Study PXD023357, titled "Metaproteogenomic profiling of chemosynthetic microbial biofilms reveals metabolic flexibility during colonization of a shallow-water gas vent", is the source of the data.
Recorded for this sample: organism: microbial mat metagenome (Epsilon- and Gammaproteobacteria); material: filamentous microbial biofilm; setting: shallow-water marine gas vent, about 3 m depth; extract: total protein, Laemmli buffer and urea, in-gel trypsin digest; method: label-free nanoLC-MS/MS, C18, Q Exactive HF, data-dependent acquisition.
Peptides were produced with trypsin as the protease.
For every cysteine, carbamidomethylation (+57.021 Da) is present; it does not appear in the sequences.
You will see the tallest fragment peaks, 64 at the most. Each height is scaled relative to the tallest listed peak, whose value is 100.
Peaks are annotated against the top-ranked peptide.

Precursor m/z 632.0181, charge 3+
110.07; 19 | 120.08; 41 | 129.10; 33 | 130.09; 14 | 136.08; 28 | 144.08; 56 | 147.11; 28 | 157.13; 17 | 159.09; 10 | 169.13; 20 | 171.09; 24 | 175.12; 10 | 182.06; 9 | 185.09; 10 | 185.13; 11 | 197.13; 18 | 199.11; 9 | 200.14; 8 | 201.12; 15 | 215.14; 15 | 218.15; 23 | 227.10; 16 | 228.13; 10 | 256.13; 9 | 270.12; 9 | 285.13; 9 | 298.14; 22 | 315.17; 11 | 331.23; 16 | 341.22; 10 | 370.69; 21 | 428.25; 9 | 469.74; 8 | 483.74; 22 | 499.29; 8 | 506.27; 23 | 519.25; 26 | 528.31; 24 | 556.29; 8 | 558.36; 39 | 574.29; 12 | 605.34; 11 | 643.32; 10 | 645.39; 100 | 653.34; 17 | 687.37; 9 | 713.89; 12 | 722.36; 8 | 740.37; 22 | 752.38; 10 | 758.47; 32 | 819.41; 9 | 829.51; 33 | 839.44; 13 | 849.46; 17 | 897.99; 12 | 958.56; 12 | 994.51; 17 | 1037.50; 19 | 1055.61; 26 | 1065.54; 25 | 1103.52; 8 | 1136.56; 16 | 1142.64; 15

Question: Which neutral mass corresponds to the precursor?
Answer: 1893.032 Da, the result of (m/z minus 1.00728) times 3.

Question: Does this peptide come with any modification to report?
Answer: Negative.

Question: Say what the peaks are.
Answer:
ion	m/z
y1 +K	147.11
y2 +A	218.15
y3 +L	331.23
y6 +GGL	558.36
y7 +S	645.39
y8 +L	758.47
y9 +A	829.51
y10 +E	958.56
y11 +P	1055.61
y11²⁺	528.31
y12 +S	1142.64
y14²⁺ +HF	713.89
y17²⁺ +SAI	849.46
y18²⁺ +P	897.99
b2 +VP	197.13
b6	605.34
b8 +FS	839.44
b10 +PE	1065.54
b11 +A	1136.56
y1-H2O	129.10
y1-NH3	130.09
y2-H2O	200.14
y2-NH3	201.12
a2	169.13
int(AI-CO)	157.13
int(PS)	185.09
int(AI)	185.13
int(PE-CO)	199.11
int(PE)	227.10
int(GGL)	228.13
int(PSA)	256.13
int(HF)	285.13
int(PEA)	298.14
int(LSGG)	315.17
int(GGLL)	341.22
int(PSAIH)	506.27
int(PSAIHF)	653.34
imm(H)	110.07
imm(F)	120.08

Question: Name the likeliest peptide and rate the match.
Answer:
  VPSAIHFSPEALSGGLLAK	0.99

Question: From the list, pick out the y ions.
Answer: y1, y2, y3, y6, y7, y8, y9, y10, y11, y12, y14, y17 and y18.